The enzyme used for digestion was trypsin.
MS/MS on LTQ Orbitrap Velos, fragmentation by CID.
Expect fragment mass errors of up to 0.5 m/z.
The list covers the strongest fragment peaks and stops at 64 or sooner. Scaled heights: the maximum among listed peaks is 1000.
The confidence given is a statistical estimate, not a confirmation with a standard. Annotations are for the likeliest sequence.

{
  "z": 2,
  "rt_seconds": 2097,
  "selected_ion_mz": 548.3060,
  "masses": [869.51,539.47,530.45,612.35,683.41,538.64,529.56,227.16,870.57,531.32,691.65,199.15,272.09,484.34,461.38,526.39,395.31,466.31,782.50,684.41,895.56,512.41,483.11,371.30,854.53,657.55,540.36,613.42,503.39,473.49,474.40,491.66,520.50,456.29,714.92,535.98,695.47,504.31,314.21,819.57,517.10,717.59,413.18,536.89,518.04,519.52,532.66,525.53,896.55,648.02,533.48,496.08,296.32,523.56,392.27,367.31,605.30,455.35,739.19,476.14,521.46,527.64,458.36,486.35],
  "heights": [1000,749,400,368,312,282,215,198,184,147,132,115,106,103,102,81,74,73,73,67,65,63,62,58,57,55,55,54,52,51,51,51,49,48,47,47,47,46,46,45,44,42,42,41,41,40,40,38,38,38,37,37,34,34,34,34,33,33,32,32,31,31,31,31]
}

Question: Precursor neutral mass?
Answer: 1094.597 Da, from (m/z − 1.00728) × 2.

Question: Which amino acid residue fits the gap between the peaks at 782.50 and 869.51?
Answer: Here the gap is 87.01, a match for serine (S) with its residue mass of 87.03.

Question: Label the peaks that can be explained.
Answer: 392.27 [y4], 612.35 [y6 +GY], 683.41 [y7 +A], 782.50 [y8 +V], 869.51 [y9 +S], 227.16 [b2 +II], 314.21 [b3 +S], 484.34 [b5 +VA], 296.32 [b3-H2O], 395.31 [b4-H2O], 466.31 [b5-H2O], 199.15 [a2], 539.47 [prec-H2O++], 613.42 [y6 iso1], 684.41 [y7 iso1], 870.57 [y9 iso1]

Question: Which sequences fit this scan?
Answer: IISVAGYSGTK
Confidence: 99%

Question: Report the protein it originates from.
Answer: Large ribosomal subunit protein uL14 (rpl14, A0A558GB51), residues 31 to 41.

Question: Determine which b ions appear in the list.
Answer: b2, b3 and b5.